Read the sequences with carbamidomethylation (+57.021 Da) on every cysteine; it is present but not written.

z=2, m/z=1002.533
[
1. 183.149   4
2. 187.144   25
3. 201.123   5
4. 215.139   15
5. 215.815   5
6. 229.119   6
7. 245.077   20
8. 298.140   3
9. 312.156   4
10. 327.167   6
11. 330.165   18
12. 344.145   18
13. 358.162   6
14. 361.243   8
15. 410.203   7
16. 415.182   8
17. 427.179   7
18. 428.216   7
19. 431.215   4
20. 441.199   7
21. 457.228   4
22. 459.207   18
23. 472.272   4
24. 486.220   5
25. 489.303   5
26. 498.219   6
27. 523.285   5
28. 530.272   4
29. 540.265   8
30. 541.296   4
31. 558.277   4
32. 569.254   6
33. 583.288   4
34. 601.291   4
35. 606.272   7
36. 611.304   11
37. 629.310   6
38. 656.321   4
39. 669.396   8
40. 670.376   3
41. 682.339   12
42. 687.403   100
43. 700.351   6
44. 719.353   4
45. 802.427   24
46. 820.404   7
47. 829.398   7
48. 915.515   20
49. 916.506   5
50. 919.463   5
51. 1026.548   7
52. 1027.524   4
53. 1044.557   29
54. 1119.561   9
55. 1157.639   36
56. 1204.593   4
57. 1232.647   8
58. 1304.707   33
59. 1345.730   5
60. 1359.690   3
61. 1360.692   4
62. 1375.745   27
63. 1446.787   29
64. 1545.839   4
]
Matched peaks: 361.243 y3 | 489.303 y4 | 687.403 y6 | 802.427 y7 | 915.515 y8 | 1044.557 y9 | 1157.639 y10 | 1304.707 y11 | 1375.745 y12 | 1446.787 y13 | 1545.839 y14 | 215.139 b2 | 330.165 b3 | 459.207 b4 | 558.277 b5 | 629.310 b6 | 700.351 b7 | 472.272 y4-17 | 669.396 y6-18 | 670.376 y6-17 | 1026.548 y9-18 | 1027.524 y9-17 | 312.156 b3-18 | 441.199 b4-18 | 540.265 b5-18 | 611.304 b6-18 | 682.339 b7-18 | 187.144 a2 | 431.215 a4 | 201.123 internal ID-28 | 229.119 internal ID | 245.077 internal DE | 327.167 internal PTQ | 344.145 internal DEV | 358.162 internal IDE | 415.182 internal DEVA | 428.216 internal PTQT | 457.228 internal IDEV | 541.296 internal PTQTI
Suggested sequence: TIDEVAAFLEIDPTQTIK
Estimated confidence: 99%
Other contenders: none in contention
Modifications: none; Formula: C90H146N20O31; Matched intensity: 81%; Source protein: Proline--tRNA ligase (proS, Q8DSJ9); Precursor neutral mass: 2003.051 Da

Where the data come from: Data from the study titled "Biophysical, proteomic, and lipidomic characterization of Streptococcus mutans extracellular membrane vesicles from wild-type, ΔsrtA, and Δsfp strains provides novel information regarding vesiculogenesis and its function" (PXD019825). Species: Streptococcus mutans serotype C. Sample details: material: cytoplasmic membrane; medium: Terleckyj defined medium; genotype: srtA deletion. Proteolytic enzyme: trypsin. The experiment used Q Exactive HF as its mass spectrometer.